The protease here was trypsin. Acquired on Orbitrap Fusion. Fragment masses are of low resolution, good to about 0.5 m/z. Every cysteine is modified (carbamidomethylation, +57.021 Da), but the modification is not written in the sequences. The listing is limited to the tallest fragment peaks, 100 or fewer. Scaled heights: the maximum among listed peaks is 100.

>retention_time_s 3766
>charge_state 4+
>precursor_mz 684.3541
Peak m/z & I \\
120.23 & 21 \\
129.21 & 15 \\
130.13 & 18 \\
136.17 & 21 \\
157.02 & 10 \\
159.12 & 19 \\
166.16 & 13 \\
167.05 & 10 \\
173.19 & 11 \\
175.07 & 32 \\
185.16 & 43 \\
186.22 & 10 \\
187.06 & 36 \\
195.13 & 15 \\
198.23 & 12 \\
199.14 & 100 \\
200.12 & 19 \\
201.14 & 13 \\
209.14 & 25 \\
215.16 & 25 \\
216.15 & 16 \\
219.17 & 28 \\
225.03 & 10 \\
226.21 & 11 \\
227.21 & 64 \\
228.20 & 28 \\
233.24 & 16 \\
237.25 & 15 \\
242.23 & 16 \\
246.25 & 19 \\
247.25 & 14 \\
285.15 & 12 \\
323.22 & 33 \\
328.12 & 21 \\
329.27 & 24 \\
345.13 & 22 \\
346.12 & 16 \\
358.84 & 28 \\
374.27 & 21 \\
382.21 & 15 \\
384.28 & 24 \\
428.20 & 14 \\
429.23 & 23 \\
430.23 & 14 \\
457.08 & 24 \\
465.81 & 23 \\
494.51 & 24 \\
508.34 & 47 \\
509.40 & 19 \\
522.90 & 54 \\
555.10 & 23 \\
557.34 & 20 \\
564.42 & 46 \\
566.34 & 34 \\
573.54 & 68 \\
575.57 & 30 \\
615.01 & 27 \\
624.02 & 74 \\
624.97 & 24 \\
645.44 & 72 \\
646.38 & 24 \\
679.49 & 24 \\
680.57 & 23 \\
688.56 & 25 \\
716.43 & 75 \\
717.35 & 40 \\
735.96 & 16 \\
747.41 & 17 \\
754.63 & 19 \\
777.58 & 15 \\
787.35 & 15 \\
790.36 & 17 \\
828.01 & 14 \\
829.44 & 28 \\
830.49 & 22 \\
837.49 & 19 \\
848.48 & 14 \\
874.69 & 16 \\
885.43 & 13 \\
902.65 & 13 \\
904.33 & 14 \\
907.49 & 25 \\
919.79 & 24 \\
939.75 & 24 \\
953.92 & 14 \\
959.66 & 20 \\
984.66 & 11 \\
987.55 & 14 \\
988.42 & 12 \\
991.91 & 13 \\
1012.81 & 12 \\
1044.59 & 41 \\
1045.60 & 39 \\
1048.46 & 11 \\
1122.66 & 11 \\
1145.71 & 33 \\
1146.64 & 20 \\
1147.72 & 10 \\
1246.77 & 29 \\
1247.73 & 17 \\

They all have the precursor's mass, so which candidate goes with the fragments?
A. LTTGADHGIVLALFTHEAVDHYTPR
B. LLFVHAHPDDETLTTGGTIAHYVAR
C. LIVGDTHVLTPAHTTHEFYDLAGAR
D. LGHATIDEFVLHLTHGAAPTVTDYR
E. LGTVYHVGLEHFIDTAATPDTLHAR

B - LLFVHAHPDDETLTTGGTIAHYVAR. Tally of matched b and y ions: 12 for A, 33 for B, 11 for C, 7 for D and 9 for E.

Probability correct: 99%
Ion assignments:
ion	m/z
a2	199.14
y6	716.43
y12^2	624.02
y5	645.44
b10^2 or y11^2	573.54
b2	227.21
y10^2	522.90
y4	508.34
y10	1044.59
y6 isotope	717.35
y5^2	323.22
y11 or b10	1145.71
y1	175.07
y12	1246.77
y7	829.44
b2-H2O	209.14
b12^2	688.56
y9^2	494.51
y5 isotope	646.38
y3	345.13
imm Y	136.17
b3	374.27
imm F	120.23
y4 isotope	509.40
y2	246.25
y12 isotope	1247.73
b16^2 or y24^3	874.69
y9	987.55